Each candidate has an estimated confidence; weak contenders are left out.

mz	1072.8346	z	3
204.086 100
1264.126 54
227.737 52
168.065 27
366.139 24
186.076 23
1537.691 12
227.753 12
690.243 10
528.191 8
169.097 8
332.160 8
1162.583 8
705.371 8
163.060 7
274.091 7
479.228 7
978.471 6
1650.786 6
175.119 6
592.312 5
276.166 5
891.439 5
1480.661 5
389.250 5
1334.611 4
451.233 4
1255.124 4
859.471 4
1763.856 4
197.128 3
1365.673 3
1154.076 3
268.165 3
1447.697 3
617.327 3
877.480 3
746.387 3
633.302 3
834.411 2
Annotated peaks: ox HexNAc 204.086 | Y1^2 1264.126 | ox HexNAc-2H2O 168.065 | ox HexHexNAc 366.139 | ox HexNAc-H2O 186.076 | ox Hex2HexNAc 528.191 | internal-AP 169.097 | internal-PAY 332.160 | Y0^2 1162.583 | y6 705.371 | internal-PAYF 479.228 | y9 978.471 | y1 175.119 | internal-PAYFI 592.312 | y2 276.166 | y8 891.439 | y3 389.250 | y13 1334.611 | b8-18 859.471 | b2-18 197.128 | Y2^2 1365.673 | b3-18 268.165 | y14 1447.697 | b6 617.327 | b8 877.480 | b7-18 746.387 | y7 834.411
Putative peptide: ITAPAYFILGGNQSGEGC[Carbamidomethyl]VITR with an N-glycan of about 892 Da, composition not settled
Reliability: fairly confident, 90%
Also possible: none in contention

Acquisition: The enzyme used for digestion was trypsin. Fragmentation used: HCD.